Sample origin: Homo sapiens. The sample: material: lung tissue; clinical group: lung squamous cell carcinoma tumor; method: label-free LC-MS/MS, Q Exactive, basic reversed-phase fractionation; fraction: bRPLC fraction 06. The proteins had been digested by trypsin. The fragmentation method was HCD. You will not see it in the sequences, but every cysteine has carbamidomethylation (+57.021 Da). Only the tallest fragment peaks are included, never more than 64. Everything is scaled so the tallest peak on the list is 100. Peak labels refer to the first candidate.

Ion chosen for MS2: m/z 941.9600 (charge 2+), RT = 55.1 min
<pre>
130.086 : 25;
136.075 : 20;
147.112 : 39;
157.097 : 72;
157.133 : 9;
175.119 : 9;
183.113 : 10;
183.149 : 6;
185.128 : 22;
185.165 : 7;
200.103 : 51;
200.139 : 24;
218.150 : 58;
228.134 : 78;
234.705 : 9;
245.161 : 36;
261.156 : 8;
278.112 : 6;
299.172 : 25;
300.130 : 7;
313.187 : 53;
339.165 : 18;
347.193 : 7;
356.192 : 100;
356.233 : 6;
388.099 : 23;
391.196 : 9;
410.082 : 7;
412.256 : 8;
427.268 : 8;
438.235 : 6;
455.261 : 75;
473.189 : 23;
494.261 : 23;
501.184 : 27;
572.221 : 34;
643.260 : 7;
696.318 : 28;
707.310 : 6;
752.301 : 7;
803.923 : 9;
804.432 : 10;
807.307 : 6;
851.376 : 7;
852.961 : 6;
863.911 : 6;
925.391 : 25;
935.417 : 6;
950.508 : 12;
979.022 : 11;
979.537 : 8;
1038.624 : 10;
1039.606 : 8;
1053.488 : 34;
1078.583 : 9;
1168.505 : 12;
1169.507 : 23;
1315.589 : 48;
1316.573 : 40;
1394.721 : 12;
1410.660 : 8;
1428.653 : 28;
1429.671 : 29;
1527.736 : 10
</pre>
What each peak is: 147.112 (y1 +K); 218.150 (y2 +A); 347.193 (y3 +E); 494.261 (y4 +F); 696.318 (y6 +SD); 925.391 (y8 +ND); 1053.488 (y9 +K); 1168.505 (y10 +D); 1315.589 (y11 +F); 1428.653 (y12 +I); 1527.736 (y13 +V); 863.911 (y15(2+) +AQ); 157.097 (b1 +[Carbamyl]-L); 228.134 (b2 +A); 356.192 (b3 +Q); 455.261 (b4 +V); 130.086 (y1-NH3); 1410.660 (y12-H2O); 339.165 (b3-NH3); 438.235 (b4-NH3); 200.139 (a2); 427.268 (a4); 200.103 (internal AQ); 299.172 (internal AQV); 391.196 (internal FDK); 412.256 (internal AQVI)
Proposed peptide: [Carbamyl]-LAQVIFDKNDSDFEAK (confidence 99%)
Mods: carbamylation on the N-terminus; Mass error: -2.9 ppm; Intensity explained: 60%; Backbone bonds with an ion: 13 of 15; From protein: Ubiquitin-associated protein 2 (UBAP2, Q5T6F2); Position in protein: 41-56; Species: Homo sapiens; Residues whose order the peaks leave open: N9-D10, S11-D12